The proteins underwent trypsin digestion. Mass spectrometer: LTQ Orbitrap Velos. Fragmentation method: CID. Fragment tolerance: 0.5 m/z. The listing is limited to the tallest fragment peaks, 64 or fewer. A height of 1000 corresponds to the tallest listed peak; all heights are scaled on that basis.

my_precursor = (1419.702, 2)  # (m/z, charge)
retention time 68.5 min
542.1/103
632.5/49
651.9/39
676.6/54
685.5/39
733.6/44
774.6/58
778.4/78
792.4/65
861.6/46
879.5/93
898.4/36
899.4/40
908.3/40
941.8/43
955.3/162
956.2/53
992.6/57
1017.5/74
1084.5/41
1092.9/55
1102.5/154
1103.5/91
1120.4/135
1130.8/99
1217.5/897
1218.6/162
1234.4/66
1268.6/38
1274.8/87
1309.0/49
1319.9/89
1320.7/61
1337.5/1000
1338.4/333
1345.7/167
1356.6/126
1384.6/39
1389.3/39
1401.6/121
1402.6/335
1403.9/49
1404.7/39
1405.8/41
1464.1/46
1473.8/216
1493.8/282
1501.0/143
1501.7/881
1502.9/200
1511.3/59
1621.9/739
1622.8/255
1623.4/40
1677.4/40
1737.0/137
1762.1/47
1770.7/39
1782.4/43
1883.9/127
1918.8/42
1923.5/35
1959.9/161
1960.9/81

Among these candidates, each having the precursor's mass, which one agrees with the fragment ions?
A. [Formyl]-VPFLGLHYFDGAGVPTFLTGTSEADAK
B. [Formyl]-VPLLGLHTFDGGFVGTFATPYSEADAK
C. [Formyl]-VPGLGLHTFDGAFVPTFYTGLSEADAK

Choice A, [Formyl]-VPFLGLHYFDGAGVPTFLTGTSEADAK.

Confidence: strong
Ions assigned: 778.4 -> y8; 879.5 -> y9; 992.6 -> y10; 1337.5 -> y13; 1493.8 -> y15; 1621.9 -> y17; 1737.0 -> y18; 1883.9 -> y19; 1356.6 -> y26^2; 542.1 -> b5; 792.4 -> b7; 955.3 -> b8; 1102.5 -> b9; 1217.5 -> b10; 1274.8 -> b11; 1345.7 -> b12; 1402.6 -> b13; 1501.7 -> b14; 1959.9 -> b18; 1084.5 -> b9-H2O; 1384.6 -> b13-H2O; 1473.8 -> a14; 956.2 -> b8 isotope; 1103.5 -> b9 isotope; 1218.6 -> b10 isotope; 1338.4 -> y13 isotope; 1502.9 -> b14 isotope; 1622.8 -> y17 isotope; 1960.9 -> b18 isotope